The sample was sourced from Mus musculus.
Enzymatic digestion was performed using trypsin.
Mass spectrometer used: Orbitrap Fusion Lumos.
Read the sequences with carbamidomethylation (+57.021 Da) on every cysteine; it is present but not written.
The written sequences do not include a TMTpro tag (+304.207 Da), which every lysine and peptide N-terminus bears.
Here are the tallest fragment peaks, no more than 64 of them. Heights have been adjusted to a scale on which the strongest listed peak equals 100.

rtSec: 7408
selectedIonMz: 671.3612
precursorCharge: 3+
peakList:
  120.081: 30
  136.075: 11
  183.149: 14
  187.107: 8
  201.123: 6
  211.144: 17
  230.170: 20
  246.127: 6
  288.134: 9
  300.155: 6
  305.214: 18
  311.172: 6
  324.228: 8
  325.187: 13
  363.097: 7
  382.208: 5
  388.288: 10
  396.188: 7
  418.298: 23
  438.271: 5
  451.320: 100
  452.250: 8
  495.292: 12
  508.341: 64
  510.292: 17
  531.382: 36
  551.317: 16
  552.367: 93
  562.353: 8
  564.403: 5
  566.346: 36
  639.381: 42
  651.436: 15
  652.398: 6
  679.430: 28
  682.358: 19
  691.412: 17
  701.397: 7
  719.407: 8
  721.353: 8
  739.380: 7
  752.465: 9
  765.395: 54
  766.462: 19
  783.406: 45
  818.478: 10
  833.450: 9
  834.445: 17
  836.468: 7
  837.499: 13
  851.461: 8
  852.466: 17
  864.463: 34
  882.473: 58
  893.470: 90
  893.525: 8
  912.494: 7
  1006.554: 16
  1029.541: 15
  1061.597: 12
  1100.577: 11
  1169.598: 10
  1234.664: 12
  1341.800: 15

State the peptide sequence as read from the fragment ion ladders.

Precursor record: m/z 671.3612 | charge 3+ | neutral mass 2011.062 Da.

y ladder (C-terminus first), start = water + proton (19.018):
y1 451.320: +432.302 = K(+304.21)
y2 508.341: +57.021 = G
y3 639.381: +131.040 = M
y4 752.465: +113.084 = L/I
y5 912.494: +160.029 = C(+57.02)
What is left from the last y ion to MH+: 1099.58 = residues not identified by this step

b ladder, read from the N-terminal end, beginning with a proton (1.007):
b1 452.250: +451.243 = M(+15.99) with the terminal +304.21
b2 551.317: +99.067 = V
b3 682.358: +131.041 = M
b4 783.406: +101.048 = T
b5 882.473: +99.067 = V
b6 1029.541: +147.068 = F
b7 1100.577: +71.036 = A

Result: M(ox)VMTVFACLMGK, 2011.062 Da (calculated). The steps do not tell L from I, so the letters chosen there are not shown by the ladders.

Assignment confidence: 99%
Marked peaks: 120.081 imm(F), 305.214 tag ion, 451.320 y1, 452.250 b1, 508.341 y2, 551.317 b2, 639.381 y3, 682.358 b3, 719.407 b4-CH4SO, 752.465 y4, 765.395 b4-H2O, 783.406 b4, 818.478 b5-CH4SO, 864.463 b5-H2O, 882.473 b5, 912.494 y5, 1029.541 b6, 1100.577 b7